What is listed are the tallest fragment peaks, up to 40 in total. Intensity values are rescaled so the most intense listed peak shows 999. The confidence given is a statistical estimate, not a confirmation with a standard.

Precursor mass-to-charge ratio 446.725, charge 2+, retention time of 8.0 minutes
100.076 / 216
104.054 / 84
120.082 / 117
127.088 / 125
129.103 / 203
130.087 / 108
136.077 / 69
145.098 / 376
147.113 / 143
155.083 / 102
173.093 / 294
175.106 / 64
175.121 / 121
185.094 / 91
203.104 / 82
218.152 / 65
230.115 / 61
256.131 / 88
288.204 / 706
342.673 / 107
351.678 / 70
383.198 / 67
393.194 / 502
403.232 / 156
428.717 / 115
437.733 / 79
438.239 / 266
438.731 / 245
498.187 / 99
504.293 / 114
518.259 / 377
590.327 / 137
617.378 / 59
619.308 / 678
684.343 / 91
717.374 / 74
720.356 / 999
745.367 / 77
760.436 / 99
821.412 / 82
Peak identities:
175.121  y1
288.204  y2
403.232  y3
518.259  y4
619.308  y5
720.356  y6
821.412  y7
173.093  b2
351.678  y6-H2O^2
155.083  b2-H2O
256.131  b3-H2O
145.098  a2
185.094  TT-H2O internal
203.104  TT internal
ID: ATTTDDLR, 99%
PTMs: none; Chemical formula: C35H61N11O16; Calculated mass: 891.4298 Da; Explained intensity: 56%; Backbone bonds with an ion: 7 of 7; Source protein: Glyceraldehyde-3-phosphate dehydrogenase (gap, A0A4P6HN12); Position in protein: 254-261; Stretches of unproven order: none

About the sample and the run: Sample details: material: cells; genotype: wild type; treatment: electron donor: ethanol; dose: 20 mM; medium: sulfate basal medium with cobalt and vitamin B12; time: mid-exponential phase. Proteolysis: trypsin. Which instrument and fragmentation? Orbitrap Exploris 480 and HCD.